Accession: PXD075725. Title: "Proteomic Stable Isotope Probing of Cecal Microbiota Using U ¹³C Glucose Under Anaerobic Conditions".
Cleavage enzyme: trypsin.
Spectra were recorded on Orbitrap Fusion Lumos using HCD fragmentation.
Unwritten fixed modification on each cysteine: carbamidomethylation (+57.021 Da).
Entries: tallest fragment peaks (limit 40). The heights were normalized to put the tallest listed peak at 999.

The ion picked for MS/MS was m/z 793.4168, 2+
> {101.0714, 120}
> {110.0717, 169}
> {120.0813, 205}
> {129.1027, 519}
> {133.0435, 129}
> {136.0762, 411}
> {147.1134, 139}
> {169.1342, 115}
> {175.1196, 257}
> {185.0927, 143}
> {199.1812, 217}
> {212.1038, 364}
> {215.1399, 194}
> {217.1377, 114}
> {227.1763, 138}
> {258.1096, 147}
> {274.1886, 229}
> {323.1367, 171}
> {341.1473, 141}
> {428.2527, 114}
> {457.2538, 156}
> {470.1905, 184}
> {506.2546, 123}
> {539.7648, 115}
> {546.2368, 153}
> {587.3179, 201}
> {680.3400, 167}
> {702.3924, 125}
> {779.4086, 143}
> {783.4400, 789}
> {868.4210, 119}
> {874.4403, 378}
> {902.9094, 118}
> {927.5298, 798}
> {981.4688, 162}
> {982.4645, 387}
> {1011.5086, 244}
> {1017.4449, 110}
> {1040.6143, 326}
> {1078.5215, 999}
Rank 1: LLSTCDIPVPTDVR
ID confidence: probable
Mods: only the fixed ones
Molecular formula: C68H116N18O23S
Mass error: +0.6 ppm
Precursor neutral mass: 1584.819 Da
Order not fixed by the main ion series: S3-I7, P8-V9, P10-D12
What each peak is: 133.04 imm C(cam), 175.12 y1, 199.18 a2, 227.18 b2, 274.19 y2, 587.32 y5, 680.34 y12 2+, 783.44 y7